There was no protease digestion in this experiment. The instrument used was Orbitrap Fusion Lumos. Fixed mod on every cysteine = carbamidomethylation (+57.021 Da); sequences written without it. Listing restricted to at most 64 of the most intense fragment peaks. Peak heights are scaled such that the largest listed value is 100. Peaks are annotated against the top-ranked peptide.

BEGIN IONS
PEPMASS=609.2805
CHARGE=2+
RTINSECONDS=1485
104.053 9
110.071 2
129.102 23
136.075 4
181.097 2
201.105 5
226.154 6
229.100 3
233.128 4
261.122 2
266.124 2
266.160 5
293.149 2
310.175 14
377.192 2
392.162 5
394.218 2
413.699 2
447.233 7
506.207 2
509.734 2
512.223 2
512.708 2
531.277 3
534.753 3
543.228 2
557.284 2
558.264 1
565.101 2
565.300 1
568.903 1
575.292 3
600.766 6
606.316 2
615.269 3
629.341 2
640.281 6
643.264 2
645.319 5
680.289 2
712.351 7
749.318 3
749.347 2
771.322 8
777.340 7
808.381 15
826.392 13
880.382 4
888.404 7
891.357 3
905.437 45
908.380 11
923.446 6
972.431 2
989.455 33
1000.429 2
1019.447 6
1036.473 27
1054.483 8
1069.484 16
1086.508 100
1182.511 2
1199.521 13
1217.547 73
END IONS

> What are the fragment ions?
ion	m/z
y2	310.175
y3	447.233
y4	575.292
y5	712.351
y6	826.392
y6²⁺	413.699
y7	989.455
y8	1086.508
b2	229.100
b3	392.162
b4	506.207
b5	643.264
b6	771.322
b7	908.380
b8	1036.473
y2-NH3	293.149
y4-H2O	557.284
y4-NH3	558.264
y7-NH3	972.431
y8-NH3	1069.484
b7-NH3	891.357
b8-NH3	1019.447
b8-H2O²⁺	509.734
a2	201.105
a5	615.269
a7	880.382
parent-NH3²⁺	600.766
parent	1217.547
internal PY-CO	233.128
internal PY	261.122
internal HQ	266.124
internal HK	266.160
internal QHK	394.218
internal PYNH	512.223
internal HQHK	531.277
internal YNHQ	543.228
internal PYNHQ	640.281
internal PYNHQH	777.340
imm(M)	104.053
imm(H)	110.071
imm(Y)	136.075

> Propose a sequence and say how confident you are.
MPYNHQHKY 99%

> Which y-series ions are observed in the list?
y2, y3, y4, y5, y6, y7 and y8.

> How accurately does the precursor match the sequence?
Error in ppm: +1.4 (calculated m/z 609.2797).